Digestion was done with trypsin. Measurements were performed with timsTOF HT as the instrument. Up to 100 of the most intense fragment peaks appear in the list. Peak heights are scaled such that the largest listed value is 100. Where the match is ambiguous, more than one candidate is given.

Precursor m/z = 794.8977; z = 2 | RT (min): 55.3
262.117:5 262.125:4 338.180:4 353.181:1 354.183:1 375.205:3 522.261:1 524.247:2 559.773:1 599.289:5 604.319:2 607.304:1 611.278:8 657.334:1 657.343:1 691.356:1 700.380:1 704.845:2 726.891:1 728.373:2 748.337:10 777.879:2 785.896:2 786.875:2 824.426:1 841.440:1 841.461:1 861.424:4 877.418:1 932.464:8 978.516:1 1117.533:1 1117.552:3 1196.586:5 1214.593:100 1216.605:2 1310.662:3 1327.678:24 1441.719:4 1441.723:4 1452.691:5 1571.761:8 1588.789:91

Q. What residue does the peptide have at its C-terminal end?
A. The residue is arginine (R).

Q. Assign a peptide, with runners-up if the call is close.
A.
  FNLPGQALHSGEYR [99%]

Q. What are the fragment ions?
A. b2 262.117 | y2 338.180 | b3 375.205 | y4 524.247 | y11-NH3(2+) 599.289 | internal PGQALH 604.319 | y5 611.278 | b6 657.334 | a7 700.380 | b7 728.373 | y6 748.337 | prec-H2O(2+) 785.896 | b8-NH3 824.426 | b8 841.461 | y7 861.424 | y8 932.464 | b9 978.516 | y10 1117.533 | y11-H2O 1196.586 | y11 1214.593 | y12-NH3 1310.662 | y12 1327.678 | y13 1441.719 | prec 1588.789

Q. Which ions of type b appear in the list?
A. b2, b3, b6, b7, b8 and b9.